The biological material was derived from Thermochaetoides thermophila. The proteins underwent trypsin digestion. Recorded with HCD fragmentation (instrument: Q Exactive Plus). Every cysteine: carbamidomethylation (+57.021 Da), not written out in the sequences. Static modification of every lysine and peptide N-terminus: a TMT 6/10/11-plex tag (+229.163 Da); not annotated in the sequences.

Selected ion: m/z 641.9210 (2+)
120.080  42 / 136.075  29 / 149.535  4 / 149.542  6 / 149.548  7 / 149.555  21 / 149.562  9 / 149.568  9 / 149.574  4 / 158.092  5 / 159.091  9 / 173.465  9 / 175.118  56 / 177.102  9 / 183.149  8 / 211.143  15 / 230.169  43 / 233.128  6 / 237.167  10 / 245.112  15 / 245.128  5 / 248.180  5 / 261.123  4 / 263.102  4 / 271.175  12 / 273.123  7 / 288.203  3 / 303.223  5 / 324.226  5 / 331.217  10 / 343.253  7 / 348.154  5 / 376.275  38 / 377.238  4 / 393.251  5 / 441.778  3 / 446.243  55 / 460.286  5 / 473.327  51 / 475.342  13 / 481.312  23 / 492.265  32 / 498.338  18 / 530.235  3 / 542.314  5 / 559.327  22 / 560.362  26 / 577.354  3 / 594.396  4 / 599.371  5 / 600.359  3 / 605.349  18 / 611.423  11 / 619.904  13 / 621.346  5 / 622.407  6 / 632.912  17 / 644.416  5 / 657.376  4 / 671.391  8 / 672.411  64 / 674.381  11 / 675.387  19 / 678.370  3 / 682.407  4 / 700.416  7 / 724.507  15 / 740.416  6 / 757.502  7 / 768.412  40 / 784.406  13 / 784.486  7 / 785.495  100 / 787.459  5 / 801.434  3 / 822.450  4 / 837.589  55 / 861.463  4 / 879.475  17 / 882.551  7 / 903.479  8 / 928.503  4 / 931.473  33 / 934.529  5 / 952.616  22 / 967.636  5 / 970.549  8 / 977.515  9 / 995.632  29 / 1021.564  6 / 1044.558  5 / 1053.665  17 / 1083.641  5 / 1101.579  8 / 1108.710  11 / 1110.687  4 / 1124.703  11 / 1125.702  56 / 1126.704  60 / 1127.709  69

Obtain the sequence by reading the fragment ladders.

The precursor, m/z 641.9210 with charge state 2+, has neutral mass 1281.827 Da.

y ions read from the C-terminal end; the starting point is water plus a proton (19.018):
y1 175.118: +156.100 = R
y2 288.203: +113.085 = L/I
y4 498.338: +210.135 = a gap that could be L/I + P
y5 611.423: +113.085 = L/I
y6 724.507: +113.084 = L/I
y7 837.589: +113.082 = L/I
y8 952.616: +115.027 = D
From the end of the y ladder to the whole peptide (MH+): 330.22 = T with the terminal +229.16

The b series is read from the N-terminus and starts from a proton (1.007):
b1 331.217: +330.210 = T with the terminal +229.16
b2 446.243: +115.026 = D
b3 559.327: +113.084 = L/I
b4 672.411: +113.084 = L/I
b5 785.495: +113.084 = L/I
b6 882.551: +97.056 = P
b7 995.632: +113.081 = L/I
b8 1108.710: +113.078 = L/I
Gap between the last b ion and the whole peptide (MH+, less water): 156.11 = R

The matched sequence, TDLLLPLLR, has a theoretical mass of 1281.822 Da. The masses do not tell L from I, so that choice is not read from the ladders.

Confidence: highly likely
Ions assigned:
m/z 785.495: b5
m/z 672.411: b4
m/z 175.118: y1
m/z 837.589: y7
m/z 446.243: b2
m/z 230.169: intact tag
m/z 995.632: b7
m/z 481.312: y4-NH3
m/z 559.327: b3
m/z 952.616: y8
m/z 498.338: y4
m/z 632.912: prec-H2O²⁺
m/z 724.507: y6
m/z 271.175: y2-NH3
m/z 611.423: y5
m/z 1108.710: b8
m/z 331.217: b1
m/z 757.502: a5
m/z 882.551: b6
m/z 324.226: internal LLP
m/z 158.092: y1-NH3
m/z 644.416: a4
m/z 967.636: a7
m/z 303.223: a1
m/z 594.396: y5-NH3
m/z 288.203: y2